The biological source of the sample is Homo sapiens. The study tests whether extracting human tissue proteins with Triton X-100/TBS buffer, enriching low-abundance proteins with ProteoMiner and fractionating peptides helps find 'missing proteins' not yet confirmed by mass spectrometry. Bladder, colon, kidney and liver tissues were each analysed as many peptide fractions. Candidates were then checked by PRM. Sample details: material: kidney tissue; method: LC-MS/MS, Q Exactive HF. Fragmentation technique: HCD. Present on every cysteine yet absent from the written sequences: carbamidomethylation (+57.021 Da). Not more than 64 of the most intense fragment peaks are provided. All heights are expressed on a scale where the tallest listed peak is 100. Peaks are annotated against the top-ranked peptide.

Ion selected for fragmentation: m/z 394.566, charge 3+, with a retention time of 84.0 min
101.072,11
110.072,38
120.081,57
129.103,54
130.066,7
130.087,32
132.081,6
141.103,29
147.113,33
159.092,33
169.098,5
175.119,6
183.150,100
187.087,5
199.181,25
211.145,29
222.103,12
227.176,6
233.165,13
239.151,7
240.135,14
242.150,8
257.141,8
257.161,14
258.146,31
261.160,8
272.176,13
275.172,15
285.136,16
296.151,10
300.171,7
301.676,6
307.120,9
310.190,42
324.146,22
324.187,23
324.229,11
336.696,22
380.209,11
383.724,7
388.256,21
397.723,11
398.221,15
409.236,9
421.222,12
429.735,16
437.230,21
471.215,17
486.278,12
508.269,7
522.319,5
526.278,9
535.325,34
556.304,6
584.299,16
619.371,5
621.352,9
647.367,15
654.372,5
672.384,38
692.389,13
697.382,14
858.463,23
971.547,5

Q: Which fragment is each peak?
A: imm. Q 101.07; imm. H 110.07; imm. F 120.08; y1-H2O 129.10; y1-NH3 130.09; y1 147.11; imm. W 159.09; a2 183.15; int. IL-CO 199.18; b2 211.15; int. IL 227.18; int. FL-CO 233.17; int. LQ 242.15; int. HF-CO 257.14; y2-H2O 257.16; y2-NH3 258.15; int. FL 261.16; int. LW-CO 272.18; y2 275.17; int. HF 285.14; int. WH-CO 296.15; int. LW 300.17; int. WH 324.15; b5^2+ 324.19; b3 324.23; y5^2+ 336.70; y3 388.26; b6^2+ 397.72; int. HFL 398.22; y6-NH3^2+ 421.22; y6^2+ 429.74; int. LWH 437.23; int. WHF 471.22; y7^2+ 486.28; int. HFLQ 526.28; y4 535.33; int. LWHF 584.30; a5 619.37; b5 647.37; y5 672.38; y6 858.46; y7 971.55

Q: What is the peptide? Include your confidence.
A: PILWHFLQK (99%)